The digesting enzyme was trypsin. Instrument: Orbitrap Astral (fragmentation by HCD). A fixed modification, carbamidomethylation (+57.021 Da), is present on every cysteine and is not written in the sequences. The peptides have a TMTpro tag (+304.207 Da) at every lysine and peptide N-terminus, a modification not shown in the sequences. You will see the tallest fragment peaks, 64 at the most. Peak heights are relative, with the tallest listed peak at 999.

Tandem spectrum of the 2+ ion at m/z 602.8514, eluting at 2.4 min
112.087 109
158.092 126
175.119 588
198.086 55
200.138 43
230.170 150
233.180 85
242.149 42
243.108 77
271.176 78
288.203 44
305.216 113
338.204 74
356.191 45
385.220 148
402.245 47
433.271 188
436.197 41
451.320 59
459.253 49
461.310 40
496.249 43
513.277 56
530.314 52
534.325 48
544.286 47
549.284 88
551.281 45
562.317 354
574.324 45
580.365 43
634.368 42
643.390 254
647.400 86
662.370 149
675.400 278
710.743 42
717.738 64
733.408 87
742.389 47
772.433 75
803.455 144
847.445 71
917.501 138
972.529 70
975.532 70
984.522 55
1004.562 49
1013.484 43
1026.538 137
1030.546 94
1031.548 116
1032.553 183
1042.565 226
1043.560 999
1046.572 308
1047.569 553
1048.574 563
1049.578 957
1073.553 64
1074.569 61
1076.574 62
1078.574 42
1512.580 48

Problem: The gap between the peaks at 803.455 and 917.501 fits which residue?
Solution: It works out to 114.046, which fits asparagine (N) (residue mass 114.043).

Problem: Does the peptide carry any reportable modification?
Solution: Modifications to report: none.

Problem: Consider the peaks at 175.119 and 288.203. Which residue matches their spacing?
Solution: Difference 113.084, in line with leucine or isoleucine (L/I) (residue mass 113.084).

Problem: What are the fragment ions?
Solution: {"112.087": "Imm-R-NH3", "158.092": "y1-NH3", "175.119": "y1", "271.176": "y2-NH3", "288.203": "y2", "305.216": "intact tag", "356.191": "internal-LQN", "385.220": "y3-NH3", "402.245": "y3", "433.271": "b1", "513.277": "y4-NH3", "534.325": "a2", "562.317": "b2", "643.390": "y5", "647.400": "a3", "675.400": "b3", "772.433": "y6", "803.455": "b4", "917.501": "b5"}

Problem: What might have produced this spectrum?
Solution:
1. QELQNLR (confidence 0.99)

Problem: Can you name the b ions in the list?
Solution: b1, b2, b3, b4 and b5.

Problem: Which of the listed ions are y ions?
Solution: y1, y2, y3, y5 and y6.

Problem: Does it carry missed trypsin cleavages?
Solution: The peptide contains none.